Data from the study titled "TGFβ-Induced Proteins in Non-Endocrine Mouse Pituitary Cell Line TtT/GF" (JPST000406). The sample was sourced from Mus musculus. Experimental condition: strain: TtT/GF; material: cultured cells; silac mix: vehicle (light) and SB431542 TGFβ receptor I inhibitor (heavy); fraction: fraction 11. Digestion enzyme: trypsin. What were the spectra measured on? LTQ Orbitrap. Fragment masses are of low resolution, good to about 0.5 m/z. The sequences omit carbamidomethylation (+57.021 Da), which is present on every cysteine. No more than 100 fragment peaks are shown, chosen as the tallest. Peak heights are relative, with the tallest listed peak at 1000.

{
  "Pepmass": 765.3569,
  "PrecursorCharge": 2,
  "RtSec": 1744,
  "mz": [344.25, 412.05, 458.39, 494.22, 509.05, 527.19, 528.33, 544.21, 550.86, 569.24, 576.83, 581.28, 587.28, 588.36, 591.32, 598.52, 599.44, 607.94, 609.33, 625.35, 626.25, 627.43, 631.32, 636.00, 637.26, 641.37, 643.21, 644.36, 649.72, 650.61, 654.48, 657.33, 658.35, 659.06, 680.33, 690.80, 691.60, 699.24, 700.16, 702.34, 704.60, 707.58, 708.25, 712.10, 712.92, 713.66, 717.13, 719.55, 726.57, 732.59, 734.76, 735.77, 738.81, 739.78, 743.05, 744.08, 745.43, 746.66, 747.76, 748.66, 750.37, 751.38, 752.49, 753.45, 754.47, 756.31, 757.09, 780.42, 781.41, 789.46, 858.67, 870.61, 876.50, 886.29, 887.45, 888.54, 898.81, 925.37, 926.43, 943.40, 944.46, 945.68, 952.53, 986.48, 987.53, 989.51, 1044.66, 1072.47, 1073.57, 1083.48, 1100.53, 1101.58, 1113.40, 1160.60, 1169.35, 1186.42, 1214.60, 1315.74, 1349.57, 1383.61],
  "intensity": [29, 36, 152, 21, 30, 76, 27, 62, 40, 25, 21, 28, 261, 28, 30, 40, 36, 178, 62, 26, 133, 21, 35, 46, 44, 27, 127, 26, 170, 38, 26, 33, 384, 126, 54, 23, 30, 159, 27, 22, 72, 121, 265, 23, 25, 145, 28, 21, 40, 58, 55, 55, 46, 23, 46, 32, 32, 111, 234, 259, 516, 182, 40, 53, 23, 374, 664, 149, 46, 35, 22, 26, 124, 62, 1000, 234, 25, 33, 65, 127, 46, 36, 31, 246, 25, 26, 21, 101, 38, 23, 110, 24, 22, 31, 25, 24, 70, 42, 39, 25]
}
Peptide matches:
1. DVTNNVHYENYR(+6.02)	firm, 99%
Mods: a heavy SILAC label on R12; Elemental formula: C59[13C]6H94N20O23; Calculated mass: 1528.7002 Da; Precursor mass error: -0.6 ppm; Intensity explained: 54%; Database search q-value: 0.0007; Taxon: Mus musculus; Neutral mass: 1528.699 Da; Residues whose order the peaks leave open: D1-V2
Fragment annotation: y6 at 887.45, y5 at 750.37, y10^2 at 658.35, precursor-H2O^2 at 756.31, y4 at 587.28, y7 at 986.48, y6+i at 888.54, y5+i at 751.38, y9^2 at 607.94, y3 at 458.39, b7 at 780.42, b6-NH3 at 626.25, b6 at 643.21, b8 at 943.40, y8 at 1100.53, b9 at 1072.47, b5-NH3 at 527.19, y9 at 1214.60, b8-NH3 at 926.43, b5 at 544.21, b7+i at 781.41, b8+i at 944.46, b11 at 1349.57, b9+i at 1073.57, b8-H2O at 925.37, y2 at 344.25, y4+i at 588.36, b5-NH3+i at 528.33, b6-H2O at 625.35, b6+i at 644.36, y7+i at 987.53, y4-H2O at 569.24, b10 at 1186.42, y8+i at 1101.58, y8-NH3 at 1083.48, b6-NH3+i at 627.43